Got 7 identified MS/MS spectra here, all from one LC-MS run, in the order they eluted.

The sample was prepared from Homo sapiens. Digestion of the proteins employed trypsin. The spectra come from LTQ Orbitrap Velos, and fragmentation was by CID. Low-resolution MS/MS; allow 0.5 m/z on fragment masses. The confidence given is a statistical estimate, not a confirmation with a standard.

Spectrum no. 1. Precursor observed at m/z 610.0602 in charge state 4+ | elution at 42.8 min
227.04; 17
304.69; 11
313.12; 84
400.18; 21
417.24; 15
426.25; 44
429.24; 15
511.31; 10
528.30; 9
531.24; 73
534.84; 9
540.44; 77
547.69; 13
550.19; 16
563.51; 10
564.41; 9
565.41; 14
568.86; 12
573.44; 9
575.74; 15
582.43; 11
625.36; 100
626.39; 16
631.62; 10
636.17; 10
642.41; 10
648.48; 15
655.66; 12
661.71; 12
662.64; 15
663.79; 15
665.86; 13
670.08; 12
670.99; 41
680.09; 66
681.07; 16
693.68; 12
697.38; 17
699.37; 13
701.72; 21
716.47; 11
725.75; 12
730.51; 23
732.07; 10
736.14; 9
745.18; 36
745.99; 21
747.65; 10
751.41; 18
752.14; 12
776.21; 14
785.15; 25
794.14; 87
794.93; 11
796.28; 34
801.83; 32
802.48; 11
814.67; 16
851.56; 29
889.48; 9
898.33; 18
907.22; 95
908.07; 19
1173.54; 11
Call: GQPLSPEKYVTSAPMPEPQAPGR (confidence 90%)
Mods: none
Elemental formula: C107H169N29O34S
Calculated monoisotopic mass: 2436.2107 Da
Mass error: +0.4 ppm
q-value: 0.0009
Protein's organism: Homo sapiens
Annotation:
227.04; 17 unknown
304.69; 11 unknown
313.12; 84 y6(2+)
400.18; 21 y4
417.24; 15 unknown
426.25; 44 y8(2+)
429.24; 15 unknown
511.31; 10 y5-NH3
528.30; 9 y5
531.24; 73 unknown
534.84; 9 unknown
540.44; 77 y10(2+)
547.69; 13 unknown
550.19; 16 unknown
563.51; 10 unknown
564.41; 9 unknown
565.41; 14 unknown
568.86; 12 unknown
573.44; 9 unknown
575.74; 15 y11(2+)
582.43; 11 unknown
625.36; 100 y6
626.39; 16 y6 iso1
631.62; 10 unknown
636.17; 10 unknown
642.41; 10 unknown
648.48; 15 unknown
655.66; 12 unknown
661.71; 12 unknown
662.64; 15 unknown
663.79; 15 unknown
665.86; 13 unknown
670.08; 12 y13(2+)
670.99; 41 b13-H2O(2+)
680.09; 66 b13(2+)
681.07; 16 unknown
693.68; 12 unknown
697.38; 17 unknown
699.37; 13 unknown
701.72; 21 unknown
716.47; 11 unknown
725.75; 12 unknown
730.51; 23 unknown
732.07; 10 unknown
736.14; 9 unknown
745.18; 36 unknown
745.99; 21 unknown
747.65; 10 unknown
751.41; 18 unknown
752.14; 12 unknown
776.21; 14 unknown
785.15; 25 b15-H2O(2+)
794.14; 87 b15(2+)
794.93; 11 unknown
796.28; 34 unknown
801.83; 32 unknown
802.48; 11 unknown
814.67; 16 unknown
851.56; 29 y8
889.48; 9 unknown
898.33; 18 unknown
907.22; 95 b17(2+)
908.07; 19 unknown
1173.54; 11 unknown

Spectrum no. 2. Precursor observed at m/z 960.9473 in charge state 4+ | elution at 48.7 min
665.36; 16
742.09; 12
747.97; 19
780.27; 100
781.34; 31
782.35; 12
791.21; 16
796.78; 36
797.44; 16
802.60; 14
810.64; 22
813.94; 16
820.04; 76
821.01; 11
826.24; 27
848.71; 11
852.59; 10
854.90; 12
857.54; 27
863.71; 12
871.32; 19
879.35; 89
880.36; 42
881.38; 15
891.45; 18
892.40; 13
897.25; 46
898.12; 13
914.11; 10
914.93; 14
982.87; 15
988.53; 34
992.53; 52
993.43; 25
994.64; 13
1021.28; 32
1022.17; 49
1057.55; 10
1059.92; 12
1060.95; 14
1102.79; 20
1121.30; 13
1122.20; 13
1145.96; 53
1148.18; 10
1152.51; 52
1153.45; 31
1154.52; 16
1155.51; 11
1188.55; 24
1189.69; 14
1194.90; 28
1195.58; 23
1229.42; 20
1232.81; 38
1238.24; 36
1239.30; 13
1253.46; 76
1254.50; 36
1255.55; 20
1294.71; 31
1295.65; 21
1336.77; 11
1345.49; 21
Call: IADNKQSSFKADVQAHGEGQEFSITC[Carbamidomethyl]LVDEEEMK (confidence 99%)
Mods: carbamidomethylation on C26
Elemental formula: C162H254N44O60S2
Calculated monoisotopic mass: 3839.7618 Da
Mass error: -0.5 ppm
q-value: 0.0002
Protein's organism: Homo sapiens
Annotation:
665.36; 16 y5
742.09; 12 unknown
747.97; 19 unknown
780.27; 100 y6
781.34; 31 y6 iso1
782.35; 12 unknown
791.21; 16 unknown
796.78; 36 b22(3+)
797.44; 16 unknown
802.60; 14 b15(2+)
810.64; 22 unknown
813.94; 16 unknown
820.04; 76 unknown
821.01; 11 unknown
826.24; 27 unknown
848.71; 11 unknown
852.59; 10 unknown
854.90; 12 unknown
857.54; 27 unknown
863.71; 12 unknown
871.32; 19 unknown
879.35; 89 y7
880.36; 42 y7 iso1
881.38; 15 unknown
891.45; 18 unknown
892.40; 13 unknown
897.25; 46 b25(3+)
898.12; 13 unknown
914.11; 10 unknown
914.93; 14 unknown
982.87; 15 unknown
988.53; 34 unknown
992.53; 52 y8 or b19(2+)
993.43; 25 unknown
994.64; 13 unknown
1021.28; 32 b28(3+)
1022.17; 49 unknown
1057.55; 10 unknown
1059.92; 12 unknown
1060.95; 14 unknown
1102.79; 20 unknown
1121.30; 13 b21(2+)
1122.20; 13 unknown
1145.96; 53 unknown
1148.18; 10 unknown
1152.51; 52 y9
1153.45; 31 y9 iso1
1154.52; 16 unknown
1155.51; 11 unknown
1188.55; 24 unknown
1189.69; 14 unknown
1194.90; 28 unknown
1195.58; 23 unknown
1229.42; 20 unknown
1232.81; 38 unknown
1238.24; 36 b23(2+)
1239.30; 13 unknown
1253.46; 76 y10
1254.50; 36 y10 iso1
1255.55; 20 unknown
1294.71; 31 b24(2+)
1295.65; 21 unknown
1336.77; 11 unknown
1345.49; 21 unknown

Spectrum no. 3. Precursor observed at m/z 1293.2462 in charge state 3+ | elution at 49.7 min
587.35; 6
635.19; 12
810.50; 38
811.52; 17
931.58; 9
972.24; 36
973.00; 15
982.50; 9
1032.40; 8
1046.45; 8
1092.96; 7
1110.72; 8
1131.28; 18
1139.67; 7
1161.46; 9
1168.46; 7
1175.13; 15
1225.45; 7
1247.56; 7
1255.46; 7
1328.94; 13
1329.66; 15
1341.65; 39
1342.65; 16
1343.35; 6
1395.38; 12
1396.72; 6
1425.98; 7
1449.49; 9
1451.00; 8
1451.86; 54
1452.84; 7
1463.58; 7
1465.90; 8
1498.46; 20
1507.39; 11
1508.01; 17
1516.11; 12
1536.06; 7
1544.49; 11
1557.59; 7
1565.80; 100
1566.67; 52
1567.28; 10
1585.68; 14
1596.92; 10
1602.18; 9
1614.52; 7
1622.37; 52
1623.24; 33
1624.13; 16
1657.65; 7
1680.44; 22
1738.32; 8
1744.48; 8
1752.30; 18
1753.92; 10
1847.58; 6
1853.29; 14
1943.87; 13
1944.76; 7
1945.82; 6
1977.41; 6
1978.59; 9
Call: LSSSFIITQNMFC[Carbamidomethyl]AGYDTKQEDAC[Carbamidomethyl]QGDSGGPHVTR (confidence 90%)
Mods: carbamidomethylation on C13 and carbamidomethylation on C24
Elemental formula: C162H249N47O58S3
Calculated monoisotopic mass: 3876.7142 Da
Mass error: +0.7 ppm
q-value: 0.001
Protein's organism: Homo sapiens
Annotation:
587.35; 6 unknown
635.19; 12 b6
810.50; 38 y8
811.52; 17 y8 iso1
931.58; 9 unknown
972.24; 36 y18(2+)
973.00; 15 unknown
982.50; 9 y10
1032.40; 8 unknown
1046.45; 8 unknown
1092.96; 7 unknown
1110.72; 8 y11
1131.28; 18 unknown
1139.67; 7 y21(2+)
1161.46; 9 unknown
1168.46; 7 unknown
1175.13; 15 y22(2+)
1225.45; 7 unknown
1247.56; 7 unknown
1255.46; 7 unknown
1328.94; 13 y24(2+)
1329.66; 15 unknown
1341.65; 39 y13
1342.65; 16 y13 iso1
1343.35; 6 unknown
1395.38; 12 unknown
1396.72; 6 unknown
1425.98; 7 unknown
1449.49; 9 unknown
1451.00; 8 y26(2+)
1451.86; 54 unknown
1452.84; 7 unknown
1463.58; 7 unknown
1465.90; 8 unknown
1498.46; 20 unknown
1507.39; 11 unknown
1508.01; 17 unknown
1516.11; 12 unknown
1536.06; 7 unknown
1544.49; 11 unknown
1557.59; 7 unknown
1565.80; 100 y28(2+)
1566.67; 52 unknown
1567.28; 10 unknown
1585.68; 14 y15
1596.92; 10 unknown
1602.18; 9 unknown
1614.52; 7 unknown
1622.37; 52 y29(2+)
1623.24; 33 unknown
1624.13; 16 unknown
1657.65; 7 b15
1680.44; 22 unknown
1738.32; 8 unknown
1744.48; 8 unknown
1752.30; 18 b32(2+) or y31(2+)
1753.92; 10 unknown
1847.58; 6 unknown
1853.29; 14 unknown
1943.87; 13 unknown
1944.76; 7 unknown
1945.82; 6 unknown
1977.41; 6 unknown
1978.59; 9 unknown

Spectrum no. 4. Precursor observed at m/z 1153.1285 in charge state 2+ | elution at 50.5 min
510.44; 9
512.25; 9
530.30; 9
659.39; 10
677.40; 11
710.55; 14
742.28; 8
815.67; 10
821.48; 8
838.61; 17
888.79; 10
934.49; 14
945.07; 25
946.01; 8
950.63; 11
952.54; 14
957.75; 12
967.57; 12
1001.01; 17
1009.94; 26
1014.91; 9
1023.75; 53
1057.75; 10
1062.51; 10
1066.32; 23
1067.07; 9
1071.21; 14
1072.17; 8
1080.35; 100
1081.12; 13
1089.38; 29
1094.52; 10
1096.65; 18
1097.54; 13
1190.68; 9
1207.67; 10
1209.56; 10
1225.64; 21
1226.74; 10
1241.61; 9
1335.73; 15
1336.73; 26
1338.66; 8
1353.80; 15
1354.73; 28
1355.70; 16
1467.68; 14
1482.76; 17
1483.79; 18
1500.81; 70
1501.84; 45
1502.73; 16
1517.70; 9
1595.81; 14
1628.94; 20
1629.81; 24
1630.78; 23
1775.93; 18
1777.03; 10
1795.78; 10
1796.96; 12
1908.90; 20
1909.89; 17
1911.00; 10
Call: STVELFKFQEEEKSLLHLK (confidence 99%)
Mods: none
Elemental formula: C106H169N25O32
Calculated monoisotopic mass: 2304.2365 Da
Mass error: +2.6 ppm
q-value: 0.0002
Protein's organism: Homo sapiens
Annotation:
510.44; 9 y4
512.25; 9 b5-H2O
530.30; 9 b5
659.39; 10 b6-H2O
677.40; 11 b6 or y11(2+)
710.55; 14 y6
742.28; 8 unknown
815.67; 10 unknown
821.48; 8 y7-NH3
838.61; 17 y7
888.79; 10 unknown
934.49; 14 b8-H2O
945.07; 25 y15(2+)
946.01; 8 unknown
950.63; 11 y8-NH3
952.54; 14 b8
957.75; 12 unknown
967.57; 12 y8
1001.01; 17 unknown
1009.94; 26 unknown
1014.91; 9 unknown
1023.75; 53 b17(2+)
1057.75; 10 unknown
1062.51; 10 b9-H2O
1066.32; 23 unknown
1067.07; 9 unknown
1071.21; 14 unknown
1072.17; 8 unknown
1080.35; 100 b18(2+)
1081.12; 13 unknown
1089.38; 29 unknown
1094.52; 10 unknown
1096.65; 18 y9
1097.54; 13 y9 iso1
1190.68; 9 unknown
1207.67; 10 y10-H2O
1209.56; 10 b10
1225.64; 21 y10
1226.74; 10 y10 iso1
1241.61; 9 unknown
1335.73; 15 y11-H2O
1336.73; 26 y11-NH3
1338.66; 8 b11
1353.80; 15 y11
1354.73; 28 unknown
1355.70; 16 unknown
1467.68; 14 b12
1482.76; 17 y12-H2O
1483.79; 18 y12-NH3
1500.81; 70 y12
1501.84; 45 y12 iso1
1502.73; 16 unknown
1517.70; 9 unknown
1595.81; 14 b13
1628.94; 20 y13
1629.81; 24 y13 iso1
1630.78; 23 unknown
1775.93; 18 y14
1777.03; 10 y14 iso1
1795.78; 10 b15
1796.96; 12 b15 iso1
1908.90; 20 b16
1909.89; 17 b16 iso1
1911.00; 10 unknown

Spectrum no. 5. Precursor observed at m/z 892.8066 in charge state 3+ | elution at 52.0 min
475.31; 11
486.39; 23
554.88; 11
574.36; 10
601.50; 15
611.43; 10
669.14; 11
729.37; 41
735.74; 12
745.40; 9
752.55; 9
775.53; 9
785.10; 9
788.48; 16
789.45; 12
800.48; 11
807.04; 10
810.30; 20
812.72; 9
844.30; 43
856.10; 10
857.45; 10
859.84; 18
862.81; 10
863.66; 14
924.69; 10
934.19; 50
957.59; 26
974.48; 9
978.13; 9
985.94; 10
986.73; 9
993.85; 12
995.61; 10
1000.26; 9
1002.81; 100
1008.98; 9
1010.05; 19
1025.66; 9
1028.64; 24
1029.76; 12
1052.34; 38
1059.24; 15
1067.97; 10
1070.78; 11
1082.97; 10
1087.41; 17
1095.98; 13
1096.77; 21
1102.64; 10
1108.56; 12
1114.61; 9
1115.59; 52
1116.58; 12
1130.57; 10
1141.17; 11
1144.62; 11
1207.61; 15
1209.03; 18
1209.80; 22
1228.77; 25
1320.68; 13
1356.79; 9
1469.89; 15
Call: VC[Carbamidomethyl]ENAVHGQLVLQISAIDKDITPR (confidence 99%)
Mods: carbamidomethylation on C2
Elemental formula: C115H194N34O37S
Calculated monoisotopic mass: 2675.4065 Da
Mass error: -3.2 ppm
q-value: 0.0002
Protein's organism: Homo sapiens
Annotation:
475.31; 11 unknown
486.39; 23 y4
554.88; 11 b10(2+)
574.36; 10 b5
601.50; 15 y5
611.43; 10 unknown
669.14; 11 unknown
729.37; 41 y6
735.74; 12 y13(2+)
745.40; 9 unknown
752.55; 9 unknown
775.53; 9 unknown
785.10; 9 y14(2+)
788.48; 16 unknown
789.45; 12 unknown
800.48; 11 unknown
807.04; 10 unknown
810.30; 20 b7
812.72; 9 unknown
844.30; 43 y7
856.10; 10 unknown
857.45; 10 unknown
859.84; 18 unknown
862.81; 10 unknown
863.66; 14 unknown
924.69; 10 unknown
934.19; 50 y17(2+)
957.59; 26 y8
974.48; 9 b18(2+)
978.13; 9 unknown
985.94; 10 unknown
986.73; 9 unknown
993.85; 12 unknown
995.61; 10 b9
1000.26; 9 unknown
1002.81; 100 y18(2+)
1008.98; 9 unknown
1010.05; 19 unknown
1025.66; 9 unknown
1028.64; 24 y9
1029.76; 12 y9 iso1
1052.34; 38 y19(2+)
1059.24; 15 unknown
1067.97; 10 unknown
1070.78; 11 unknown
1082.97; 10 unknown
1087.41; 17 unknown
1095.98; 13 unknown
1096.77; 21 unknown
1102.64; 10 unknown
1108.56; 12 b10
1114.61; 9 unknown
1115.59; 52 y10
1116.58; 12 y10 iso1
1130.57; 10 unknown
1141.17; 11 unknown
1144.62; 11 unknown
1207.61; 15 b11
1209.03; 18 unknown
1209.80; 22 unknown
1228.77; 25 y11
1320.68; 13 b12
1356.79; 9 y12
1469.89; 15 y13

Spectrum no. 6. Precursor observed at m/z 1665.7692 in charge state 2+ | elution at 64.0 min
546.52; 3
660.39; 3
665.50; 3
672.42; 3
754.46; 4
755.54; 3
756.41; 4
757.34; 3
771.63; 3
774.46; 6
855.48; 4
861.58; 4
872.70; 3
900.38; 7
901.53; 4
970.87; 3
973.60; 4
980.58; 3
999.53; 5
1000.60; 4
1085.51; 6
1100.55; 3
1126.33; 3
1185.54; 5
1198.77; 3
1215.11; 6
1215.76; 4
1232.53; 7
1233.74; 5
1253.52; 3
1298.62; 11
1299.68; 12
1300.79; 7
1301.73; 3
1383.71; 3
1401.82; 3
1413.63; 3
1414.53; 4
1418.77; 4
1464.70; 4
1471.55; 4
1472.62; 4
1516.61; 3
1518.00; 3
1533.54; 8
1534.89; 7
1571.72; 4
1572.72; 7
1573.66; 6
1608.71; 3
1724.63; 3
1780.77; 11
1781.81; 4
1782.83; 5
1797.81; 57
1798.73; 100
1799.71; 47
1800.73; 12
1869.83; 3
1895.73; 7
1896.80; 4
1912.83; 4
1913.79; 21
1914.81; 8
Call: SLDFNTLVDNISVDPETGDLWVGC[Carbamidomethyl]HPNGMK (confidence 90%)
Mods: carbamidomethylation on C24
Elemental formula: C144H220N38O49S2
Calculated monoisotopic mass: 3329.5333 Da
Mass error: -2.8 ppm
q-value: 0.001
Protein's organism: Homo sapiens
Annotation:
546.52; 3 unknown
660.39; 3 b6-H2O
665.50; 3 unknown
672.42; 3 unknown
754.46; 4 unknown
755.54; 3 unknown
756.41; 4 unknown
757.34; 3 unknown
771.63; 3 unknown
774.46; 6 b7-NH3
855.48; 4 unknown
861.58; 4 unknown
872.70; 3 unknown
900.38; 7 y8
901.53; 4 y8 iso1
970.87; 3 unknown
973.60; 4 unknown
980.58; 3 unknown
999.53; 5 y9
1000.60; 4 y9 iso1
1085.51; 6 unknown
1100.55; 3 unknown
1126.33; 3 unknown
1185.54; 5 y10
1198.77; 3 unknown
1215.11; 6 unknown
1215.76; 4 unknown
1232.53; 7 b11
1233.74; 5 unknown
1253.52; 3 unknown
1298.62; 11 y11
1299.68; 12 unknown
1300.79; 7 unknown
1301.73; 3 unknown
1383.71; 3 unknown
1401.82; 3 b13-NH3
1413.63; 3 y12
1414.53; 4 unknown
1418.77; 4 b13
1464.70; 4 unknown
1471.55; 4 unknown
1472.62; 4 unknown
1516.61; 3 unknown
1518.00; 3 unknown
1533.54; 8 unknown
1534.89; 7 unknown
1571.72; 4 y14
1572.72; 7 unknown
1573.66; 6 unknown
1608.71; 3 unknown
1724.63; 3 unknown
1780.77; 11 y16-NH3
1781.81; 4 y16-NH3 iso1
1782.83; 5 unknown
1797.81; 57 y16
1798.73; 100 unknown
1799.71; 47 unknown
1800.73; 12 unknown
1869.83; 3 unknown
1895.73; 7 y17-NH3
1896.80; 4 y17-NH3 iso1
1912.83; 4 y17
1913.79; 21 unknown
1914.81; 8 unknown

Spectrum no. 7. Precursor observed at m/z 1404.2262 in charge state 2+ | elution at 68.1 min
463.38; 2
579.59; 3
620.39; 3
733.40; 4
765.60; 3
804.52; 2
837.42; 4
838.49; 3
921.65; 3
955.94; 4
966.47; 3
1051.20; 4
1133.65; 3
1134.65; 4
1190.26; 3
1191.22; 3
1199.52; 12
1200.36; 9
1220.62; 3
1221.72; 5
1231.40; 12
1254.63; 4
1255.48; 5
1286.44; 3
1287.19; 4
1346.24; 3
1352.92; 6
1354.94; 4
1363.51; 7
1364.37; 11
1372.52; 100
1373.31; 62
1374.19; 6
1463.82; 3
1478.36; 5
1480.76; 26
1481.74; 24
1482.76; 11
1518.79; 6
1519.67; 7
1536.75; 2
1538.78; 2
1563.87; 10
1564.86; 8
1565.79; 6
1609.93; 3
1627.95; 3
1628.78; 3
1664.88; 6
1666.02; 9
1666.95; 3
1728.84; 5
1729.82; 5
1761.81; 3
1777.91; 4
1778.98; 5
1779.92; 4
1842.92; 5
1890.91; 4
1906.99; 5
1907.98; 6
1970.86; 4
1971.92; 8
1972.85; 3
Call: AFQPFFVELTM[Oxidation]PYSVIRGEAFTLK (confidence 90%)
Mods: oxidation on M11
Elemental formula: C134H199N29O35S
Calculated monoisotopic mass: 2806.4404 Da
Mass error: -0.9 ppm
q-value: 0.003
Protein's organism: Homo sapiens
Annotation:
463.38; 2 unknown
579.59; 3 unknown
620.39; 3 unknown
733.40; 4 unknown
765.60; 3 y7
804.52; 2 unknown
837.42; 4 b7
838.49; 3 unknown
921.65; 3 unknown
955.94; 4 unknown
966.47; 3 b8
1051.20; 4 unknown
1133.65; 3 y10
1134.65; 4 unknown
1190.26; 3 unknown
1191.22; 3 unknown
1199.52; 12 unknown
1200.36; 9 unknown
1220.62; 3 y11
1221.72; 5 unknown
1231.40; 12 y21(2+)
1254.63; 4 unknown
1255.48; 5 unknown
1286.44; 3 unknown
1287.19; 4 unknown
1346.24; 3 unknown
1352.92; 6 unknown
1354.94; 4 unknown
1363.51; 7 unknown
1364.37; 11 unknown
1372.52; 100 unknown
1373.31; 62 unknown
1374.19; 6 unknown
1463.82; 3 y13-NH3
1478.36; 5 unknown
1480.76; 26 y13
1481.74; 24 y13 iso1
1482.76; 11 unknown
1518.79; 6 unknown
1519.67; 7 unknown
1536.75; 2 unknown
1538.78; 2 unknown
1563.87; 10 unknown
1564.86; 8 unknown
1565.79; 6 unknown
1609.93; 3 y14-H2O
1627.95; 3 y14
1628.78; 3 y14 iso1
1664.88; 6 unknown
1666.02; 9 unknown
1666.95; 3 unknown
1728.84; 5 y15
1729.82; 5 y15 iso1
1761.81; 3 unknown
1777.91; 4 unknown
1778.98; 5 unknown
1779.92; 4 unknown
1842.92; 5 unknown
1890.91; 4 unknown
1906.99; 5 unknown
1907.98; 6 unknown
1970.86; 4 unknown
1971.92; 8 unknown
1972.85; 3 unknown